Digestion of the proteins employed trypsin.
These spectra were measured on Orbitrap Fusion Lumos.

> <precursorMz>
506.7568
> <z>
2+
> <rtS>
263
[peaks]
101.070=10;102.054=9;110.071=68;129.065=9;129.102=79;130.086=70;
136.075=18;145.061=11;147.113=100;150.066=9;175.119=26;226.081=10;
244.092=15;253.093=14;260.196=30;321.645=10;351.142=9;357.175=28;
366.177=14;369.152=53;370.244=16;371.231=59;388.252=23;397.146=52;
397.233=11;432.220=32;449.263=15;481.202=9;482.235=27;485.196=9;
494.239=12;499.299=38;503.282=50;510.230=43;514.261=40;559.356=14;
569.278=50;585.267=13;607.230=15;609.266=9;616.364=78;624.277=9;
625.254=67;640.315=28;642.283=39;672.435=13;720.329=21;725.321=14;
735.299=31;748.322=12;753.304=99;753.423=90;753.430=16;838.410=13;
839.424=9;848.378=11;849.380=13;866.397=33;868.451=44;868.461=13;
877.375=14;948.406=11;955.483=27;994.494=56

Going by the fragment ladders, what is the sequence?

With a charge of 2+, the precursor at m/z 506.7568 amounts to 1011.499 Da as a neutral molecule.

The y ladder begins at 19.018 (water plus a proton) and is read from the C-terminus:
y1 147.113: +128.095 = K
y2 260.196: +113.083 = L/I
y3 388.252: +128.056 = Q
y4 503.282: +115.030 = D
y5 616.364: +113.082 = L/I
y6 753.423: +137.059 = H
y7 868.451: +115.028 = D
y8 955.483: +87.032 = S
From the last y ion to the intact peptide (MH+): 57.02 = G

b series | from N-terminus | start H+ (1.007):
b2 145.061: +144.054 = a gap (could be G + S, in either order)
b4 397.146: +252.085 = a gap (could be D + H, in either order)
b5 510.230: +113.084 = L/I
b6 625.254: +115.024 = D
b8 866.397: +241.143 = a gap (could be L/I + Q, in either order)
Remainder from the last b ion to MH+ minus water: 128.10 = K

Matched peptide: GSDHLDQLK. Calculated mass: 1011.499 Da. Note that the steps do not separate L from I.

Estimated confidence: 99%
Annotation: 147.113 = y1; 260.196 = y2; 388.252 = y3; 503.282 = y4; 616.364 = y5; 753.423 = y6; 868.451 = y7; 955.483 = y8; 145.061 = b2; 397.146 = b4; 510.230 = b5; 625.254 = b6; 866.397 = b8; 129.102 = y1-H2O; 130.086 = y1-NH3; 370.244 = y3-H2O; 371.231 = y3-NH3; 735.299 = b7-H2O; 849.380 = b8-NH3; 369.152 = a4; 482.235 = a5; 244.092 = internal DQ; 253.093 = internal DH; 357.175 = internal LDQ; 366.177 = internal DHL; 481.202 = internal DHLD; 101.070 = imm. Q; 110.071 = imm. H